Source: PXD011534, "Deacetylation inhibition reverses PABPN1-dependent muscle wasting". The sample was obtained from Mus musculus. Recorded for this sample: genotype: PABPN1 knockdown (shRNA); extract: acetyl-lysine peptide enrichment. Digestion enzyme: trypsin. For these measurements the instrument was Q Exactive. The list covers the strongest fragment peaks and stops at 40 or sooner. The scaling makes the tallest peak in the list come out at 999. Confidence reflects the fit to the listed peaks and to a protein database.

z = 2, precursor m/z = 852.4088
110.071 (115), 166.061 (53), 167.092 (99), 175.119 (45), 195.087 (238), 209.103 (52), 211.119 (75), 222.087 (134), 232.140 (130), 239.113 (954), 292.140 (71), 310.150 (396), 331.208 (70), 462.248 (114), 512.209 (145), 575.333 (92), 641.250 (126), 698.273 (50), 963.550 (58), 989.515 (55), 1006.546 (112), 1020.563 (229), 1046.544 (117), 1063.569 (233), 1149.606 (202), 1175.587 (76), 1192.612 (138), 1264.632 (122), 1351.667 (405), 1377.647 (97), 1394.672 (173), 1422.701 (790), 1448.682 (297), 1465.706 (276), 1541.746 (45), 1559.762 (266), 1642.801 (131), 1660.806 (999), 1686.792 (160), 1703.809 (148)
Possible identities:
1) THASDEGPYK[Carbamyl]LMVGR 75%
Precursor neutral mass: 1702.803 Da
Fragment ions: 110.071 imm. H, 175.119 y1+, 209.103 internal HA, 211.119 a2+, 232.140 y2+, 239.113 b2+, 292.140 b3-H2O+, 310.150 b3+, 331.208 y3+, 462.248 y4+, 512.209 b5+, 575.333 y5+, 641.250 b6+, 698.273 b7+, 989.515 y8-NH3+, 1006.546 y8+, 1046.544 y9-NH3+, 1063.569 y9+, 1175.587 y10-NH3+, 1192.612 y10+, 1377.647 y12-NH3+, 1394.672 y12+, 1448.682 y13-NH3+, 1465.706 y13+, 1703.809 prec+